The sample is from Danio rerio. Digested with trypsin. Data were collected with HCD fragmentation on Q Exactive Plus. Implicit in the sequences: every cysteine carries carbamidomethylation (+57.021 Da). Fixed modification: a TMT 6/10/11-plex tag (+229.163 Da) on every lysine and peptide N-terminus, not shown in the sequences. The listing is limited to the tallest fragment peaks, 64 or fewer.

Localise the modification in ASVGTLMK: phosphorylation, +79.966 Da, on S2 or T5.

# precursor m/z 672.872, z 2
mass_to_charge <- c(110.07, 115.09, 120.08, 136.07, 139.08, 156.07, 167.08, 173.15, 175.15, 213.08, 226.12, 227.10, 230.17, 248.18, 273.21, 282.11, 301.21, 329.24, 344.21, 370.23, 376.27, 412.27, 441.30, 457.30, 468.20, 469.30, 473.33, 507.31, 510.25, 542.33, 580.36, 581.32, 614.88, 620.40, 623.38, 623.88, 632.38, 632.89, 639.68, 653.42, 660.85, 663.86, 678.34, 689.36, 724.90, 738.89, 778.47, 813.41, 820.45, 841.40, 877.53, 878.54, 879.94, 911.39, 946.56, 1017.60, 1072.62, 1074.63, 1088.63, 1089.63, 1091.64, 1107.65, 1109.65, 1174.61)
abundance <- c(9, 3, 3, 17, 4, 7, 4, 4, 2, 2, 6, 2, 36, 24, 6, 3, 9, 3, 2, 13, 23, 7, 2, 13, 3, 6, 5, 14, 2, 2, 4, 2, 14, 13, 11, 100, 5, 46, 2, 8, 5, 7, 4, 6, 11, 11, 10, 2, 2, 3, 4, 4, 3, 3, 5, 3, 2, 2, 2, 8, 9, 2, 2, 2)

Ion(s) b2+ at 468.20, y5+ at 778.47 and y6+ at 877.53: match for S2, no match for T5. The answer is S2, corresponding to AS[Phospho]VGTLMK.

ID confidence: firm
What each peak is: {"parent-H3PO4++": 623.88, "intact tag": 230.17, "y1+": 376.27, "y2+": 507.31, "b2-H3PO4+": 370.23, "y3+": 620.40, "y5+": 778.47, "b1+": 301.21, "parent-H2O++": 663.86, "a1+": 273.21, "b3-H3PO4+": 469.30, "y7-H3PO4+": 946.56, "y6+ isotope": 878.54, "y6+": 877.53, "b2+": 468.20}